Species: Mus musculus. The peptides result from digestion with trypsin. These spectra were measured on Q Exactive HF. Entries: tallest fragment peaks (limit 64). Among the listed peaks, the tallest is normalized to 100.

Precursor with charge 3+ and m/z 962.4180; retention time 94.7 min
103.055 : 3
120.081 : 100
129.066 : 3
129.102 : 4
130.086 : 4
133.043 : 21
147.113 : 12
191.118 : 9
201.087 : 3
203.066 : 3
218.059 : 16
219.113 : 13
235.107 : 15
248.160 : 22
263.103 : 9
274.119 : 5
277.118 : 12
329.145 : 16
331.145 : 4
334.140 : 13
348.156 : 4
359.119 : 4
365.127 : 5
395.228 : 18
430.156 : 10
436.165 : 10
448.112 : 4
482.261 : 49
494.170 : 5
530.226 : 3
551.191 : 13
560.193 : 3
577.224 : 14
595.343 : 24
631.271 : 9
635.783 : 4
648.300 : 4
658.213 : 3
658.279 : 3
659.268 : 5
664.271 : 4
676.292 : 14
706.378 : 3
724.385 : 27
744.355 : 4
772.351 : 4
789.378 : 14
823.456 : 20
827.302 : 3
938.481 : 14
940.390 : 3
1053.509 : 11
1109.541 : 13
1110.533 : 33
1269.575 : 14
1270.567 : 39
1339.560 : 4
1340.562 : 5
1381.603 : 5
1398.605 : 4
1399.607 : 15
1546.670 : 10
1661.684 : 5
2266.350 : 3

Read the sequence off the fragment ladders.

The uncharged mass of the precursor at m/z 962.4180 (3+) is 2884.232 Da.

y series from the C-terminal end, starting value H2O + H+ (19.018):
y1 147.113: +128.095 = K
y2 248.160: +101.047 = T
y3 395.228: +147.068 = F
y4 482.261: +87.033 = S
y5 595.343: +113.082 = L/I
y6 724.385: +129.042 = E
y7 823.456: +99.071 = V
y8 938.481: +115.025 = D
y9 1053.509: +115.028 = possibly D
y10 1110.533: +57.024 = G
y11 1270.567: +160.034 = C(+57.02)
y12 1399.607: +129.040 = E
y13 1546.670: +147.063 = F
y14 1661.684: +115.014 = D
Difference between MH+ and the last y ion: 1223.56 = a gap, not read here

b series, read from the N-terminus, beginning at a proton (1.007):
b2 219.113: +218.106 = possibly A + F
b3 348.156: +129.043 = E
b5 577.224: +229.068 = possibly D + N
b6 676.292: +99.068 = V
b7 789.378: +113.086 = L/I
b? 1339.560: +550.182 = a gap, not read here

From b 789.378, y 1661.684 and the neutral mass: 435.18 = a gap, not read here

Combined: <gap 218.106>E<gap 229.068>VL<gap 435.18>DFEC[+57.0215]G<gap 115.028>DVELSFTK. These steps give only the mass of each gap. L stands for leucine or isoleucine, which have the same mass.

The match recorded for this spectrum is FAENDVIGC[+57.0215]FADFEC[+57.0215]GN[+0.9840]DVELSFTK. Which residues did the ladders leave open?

FA accounts for the 218.106 gap (calc. 218.106).
ND accounts for the 229.068 gap (calc. 229.070).
GC[+57.0215]FA accounts for the 435.18 gap (calc. 435.158).
N[+0.9840] accounts for the 115.028 gap (calc. 115.027).
The whole peptide comes to 2884.221 Da, against 2884.232 measured.

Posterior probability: 99%
Fragment annotation:
147.113 → y1
248.160 → y2
395.228 → y3
482.261 → y4
595.343 → y5
724.385 → y6
823.456 → y7
938.481 → y8
1053.509 → y9
1110.533 → y10
1270.567 → y11
635.783 → y11++
1399.607 → y12
1546.670 → y13
1661.684 → y14
219.113 → b2
348.156 → b3
577.224 → b5
676.292 → b6
789.378 → b7
1339.560 → b12
129.102 → y1-H2O
130.086 → y1-NH3
706.378 → y6-H2O
1381.603 → y12-H2O
560.193 → b5-NH3
658.279 → b6-H2O
659.268 → b6-NH3
772.351 → b7-NH3
191.118 → a2
648.300 → a6
201.087 → int AE
218.059 → int GC[+57.0215]
235.107 → int SF
263.103 → int DF
277.118 → int FE
329.145 → int NDV
331.145 → int IGC[+57.0215]
334.140 → int FAD
359.119 → int END
365.127 → int GC[+57.0215]F
430.156 → int AEND
436.165 → int GC[+57.0215]FA
448.112 → int C[+57.0215]GN[+0.9840]D
494.170 → int C[+57.0215]FAD
120.081 → imm F
133.043 → imm C(cam)
1340.562 → b12 isotope